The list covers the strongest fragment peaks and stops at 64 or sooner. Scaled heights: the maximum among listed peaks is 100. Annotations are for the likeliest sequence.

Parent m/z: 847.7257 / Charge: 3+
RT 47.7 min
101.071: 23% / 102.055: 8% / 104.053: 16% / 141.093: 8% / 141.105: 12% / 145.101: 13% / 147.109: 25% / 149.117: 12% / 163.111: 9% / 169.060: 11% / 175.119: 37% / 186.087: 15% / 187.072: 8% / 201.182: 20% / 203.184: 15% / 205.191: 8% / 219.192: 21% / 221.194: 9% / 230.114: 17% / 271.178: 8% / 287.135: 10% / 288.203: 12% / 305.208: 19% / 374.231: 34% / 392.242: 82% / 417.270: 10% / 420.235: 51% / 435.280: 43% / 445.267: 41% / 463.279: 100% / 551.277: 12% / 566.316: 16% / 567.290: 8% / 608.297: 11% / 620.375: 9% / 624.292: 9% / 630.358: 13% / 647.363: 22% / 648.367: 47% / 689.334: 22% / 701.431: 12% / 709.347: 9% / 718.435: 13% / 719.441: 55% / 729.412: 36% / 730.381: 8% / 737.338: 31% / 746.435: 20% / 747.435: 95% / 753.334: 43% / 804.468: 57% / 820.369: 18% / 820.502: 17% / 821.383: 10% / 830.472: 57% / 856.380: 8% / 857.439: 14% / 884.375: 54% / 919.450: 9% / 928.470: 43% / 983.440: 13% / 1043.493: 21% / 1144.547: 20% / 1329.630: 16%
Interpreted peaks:
y1 +R 175.119
y2 +L 288.203
y3 +F 435.280
y4 +M 566.316
y6 +QY 857.439
y7 +A 928.470
y8 +D 1043.493
y9 +T 1144.547
y11 +GQ 1329.630
b1 +[+304.2054]-D 420.235
b2 +M 551.277
b3 +G 608.297
b4 +E 737.338
b5 +M[+15.9949] 884.375
b6 +V 983.440
y2-NH3 271.178
b6-CH4SO 919.450
a1 392.242
a4 709.347
a5 856.380
TQG internal 287.135
immonium Q 101.071
immonium E 102.055
immonium M 104.053
Best candidate: [+304.2054]-DMGEM[+15.9949]VTQGQTDAQYMFLR, probability 0.75; alternatively [+304.2054]-DM[+15.9949]GEMVTQGQTDAQYMFLR, probability 0.20
Protein: Spectrin beta chain (SPTBN1, A0A8C2XT25)
Precursor neutral mass: 2540.155 Da

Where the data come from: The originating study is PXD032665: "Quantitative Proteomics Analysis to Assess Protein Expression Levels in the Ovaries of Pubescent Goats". The biological source of the sample is Capra hircus. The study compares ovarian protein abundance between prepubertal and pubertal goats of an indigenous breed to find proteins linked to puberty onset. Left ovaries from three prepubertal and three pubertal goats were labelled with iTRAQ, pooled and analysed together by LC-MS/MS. Sample details: strain: Anhui white goat; material: ovary; itraq mix: prepubertal and pubertal ovaries. The digesting enzyme was trypsin. Note that the instrument was Q Exactive HF.